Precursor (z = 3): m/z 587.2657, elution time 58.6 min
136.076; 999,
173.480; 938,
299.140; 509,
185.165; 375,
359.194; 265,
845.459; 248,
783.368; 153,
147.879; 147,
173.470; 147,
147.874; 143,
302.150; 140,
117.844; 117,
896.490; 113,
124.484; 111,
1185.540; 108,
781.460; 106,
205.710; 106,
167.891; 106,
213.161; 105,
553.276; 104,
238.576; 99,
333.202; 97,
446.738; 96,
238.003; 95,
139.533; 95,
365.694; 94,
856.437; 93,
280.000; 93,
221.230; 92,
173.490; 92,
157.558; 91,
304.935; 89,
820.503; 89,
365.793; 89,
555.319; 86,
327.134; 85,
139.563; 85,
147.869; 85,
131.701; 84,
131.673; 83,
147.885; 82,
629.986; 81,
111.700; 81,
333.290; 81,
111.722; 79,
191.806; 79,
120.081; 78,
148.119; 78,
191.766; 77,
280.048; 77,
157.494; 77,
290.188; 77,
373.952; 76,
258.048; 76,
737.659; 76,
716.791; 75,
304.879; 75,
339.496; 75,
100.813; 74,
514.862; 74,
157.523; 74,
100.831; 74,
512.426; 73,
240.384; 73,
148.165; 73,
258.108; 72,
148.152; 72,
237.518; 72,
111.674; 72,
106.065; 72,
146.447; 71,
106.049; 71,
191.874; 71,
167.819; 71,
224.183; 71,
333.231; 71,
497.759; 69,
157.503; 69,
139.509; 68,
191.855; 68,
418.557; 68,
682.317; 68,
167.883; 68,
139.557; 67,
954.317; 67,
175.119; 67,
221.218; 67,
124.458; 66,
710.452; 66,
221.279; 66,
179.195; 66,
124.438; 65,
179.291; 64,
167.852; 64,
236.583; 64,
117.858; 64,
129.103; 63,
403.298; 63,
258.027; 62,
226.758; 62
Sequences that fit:
1. YYFTSESVTEGHPDK [fairly high]
Modified residues: none; Molecular formula: C79H110N18O28; Precursor mass error: +0.9 ppm; Bonds covered: 6 of 14; Protein's organism: Nitratidesulfovibrio vulgaris
Explained peaks:
imm(F): 120.081
y(1)-H2O: 129.103
imm(Y): 136.076
a(2): 299.140
b(2): 327.134
y(3): 359.194
y(5): 553.276
y(6): 682.317
y(7): 783.368
y(11): 1185.540

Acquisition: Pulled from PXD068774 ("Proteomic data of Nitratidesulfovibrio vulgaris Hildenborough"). The sample comes from Nitratidesulfovibrio vulgaris str. Hildenborough. The study examines how the sulfonamide antibiotic sulfamethoxazole (SMX) affects the physiology and proteome of the sulfate-reducing bacterium Nitratidesulfovibrio vulgaris Hildenborough, which transforms SMX anaerobically. Triplicate cultures grown on hydrogen plus acetate with sulfate, with or without 100 µM SMX, and SMX cultures grown with lactate and sulfate were harvested in stationary phase for label-free shotgun proteomics. Experimental condition: strain: Hildenborough DSM 644; material: whole cell pellet; treatment: no sulfamethoxazole; dose: 0 µM; medium: hydrogen, acetate, sulfate; time: day 31, late stationary phase; extract: tryptic digest of crude extract. Proteins were subjected to digestion with trypsin. Recorded with HCD fragmentation (instrument: Orbitrap Fusion).